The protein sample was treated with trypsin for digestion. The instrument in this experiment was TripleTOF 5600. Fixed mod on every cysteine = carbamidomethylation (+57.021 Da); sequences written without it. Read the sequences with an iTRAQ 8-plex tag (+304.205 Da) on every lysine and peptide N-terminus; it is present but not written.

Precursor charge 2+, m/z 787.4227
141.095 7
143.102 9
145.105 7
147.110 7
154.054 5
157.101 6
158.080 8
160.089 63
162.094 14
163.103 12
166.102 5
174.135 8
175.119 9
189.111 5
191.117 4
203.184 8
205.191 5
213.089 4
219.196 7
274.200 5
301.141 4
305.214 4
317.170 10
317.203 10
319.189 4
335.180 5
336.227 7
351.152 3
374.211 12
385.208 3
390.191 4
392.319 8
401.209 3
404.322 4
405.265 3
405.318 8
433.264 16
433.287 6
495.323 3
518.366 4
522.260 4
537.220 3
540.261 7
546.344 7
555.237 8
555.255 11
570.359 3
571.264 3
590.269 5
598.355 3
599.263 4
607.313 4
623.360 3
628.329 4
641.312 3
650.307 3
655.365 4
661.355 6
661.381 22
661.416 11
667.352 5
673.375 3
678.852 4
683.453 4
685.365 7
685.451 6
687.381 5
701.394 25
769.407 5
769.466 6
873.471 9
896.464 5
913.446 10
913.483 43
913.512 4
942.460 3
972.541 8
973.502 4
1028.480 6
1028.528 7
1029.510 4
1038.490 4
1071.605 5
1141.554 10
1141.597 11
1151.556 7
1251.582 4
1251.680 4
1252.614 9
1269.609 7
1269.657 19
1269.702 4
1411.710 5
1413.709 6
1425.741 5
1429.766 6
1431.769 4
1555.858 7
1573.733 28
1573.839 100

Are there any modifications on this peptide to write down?
No, nothing to report.

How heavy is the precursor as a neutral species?
It comes to 1572.831 Da, via (m/z − 1.00728) × 2.

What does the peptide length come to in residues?
Residue count: 11.

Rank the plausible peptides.
QIDPDVVEAQR (0.99)

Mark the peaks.
175.12 y1 | 305.21 intact tag | 374.21 y3 | 433.26 b1 | 518.37 a2 | 661.38 b3 | 701.39 y6 | 873.47 b5 | 896.46 y8-NH3 | 913.48 y8 | 972.54 b6 | 1028.48 y9 | 1071.61 b7 | 1141.60 y10 | 1573.84 prec